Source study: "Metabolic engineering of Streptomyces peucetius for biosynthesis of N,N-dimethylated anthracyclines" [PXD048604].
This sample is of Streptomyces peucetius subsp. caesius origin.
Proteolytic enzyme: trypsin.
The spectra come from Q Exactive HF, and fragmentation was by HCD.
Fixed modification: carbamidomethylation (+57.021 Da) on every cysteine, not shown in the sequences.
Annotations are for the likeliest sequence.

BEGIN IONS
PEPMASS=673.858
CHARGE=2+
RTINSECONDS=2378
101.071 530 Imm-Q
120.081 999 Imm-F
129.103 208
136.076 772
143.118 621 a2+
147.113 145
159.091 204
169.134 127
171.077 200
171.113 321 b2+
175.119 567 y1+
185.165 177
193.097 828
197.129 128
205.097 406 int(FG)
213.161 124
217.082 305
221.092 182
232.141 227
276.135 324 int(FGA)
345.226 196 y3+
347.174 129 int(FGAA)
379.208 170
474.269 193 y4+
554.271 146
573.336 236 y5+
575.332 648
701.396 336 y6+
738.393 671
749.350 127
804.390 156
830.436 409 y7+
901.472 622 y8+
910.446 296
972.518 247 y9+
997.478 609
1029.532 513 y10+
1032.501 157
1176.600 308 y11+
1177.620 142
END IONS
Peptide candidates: {"AVFGAAEQVEAVR": "99%"}
Mods: none; Molecular formula: C59H95N17O19; Theoretical neutral mass: 1345.6990 Da; Bond coverage: 10 of 12; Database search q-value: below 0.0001; Protein: LemA family protein (OGH68_06265, A0ABY6IKI2); Precursor neutral mass: 1345.701 Da; Residues the ladder does not order: A1-V2, A11-V12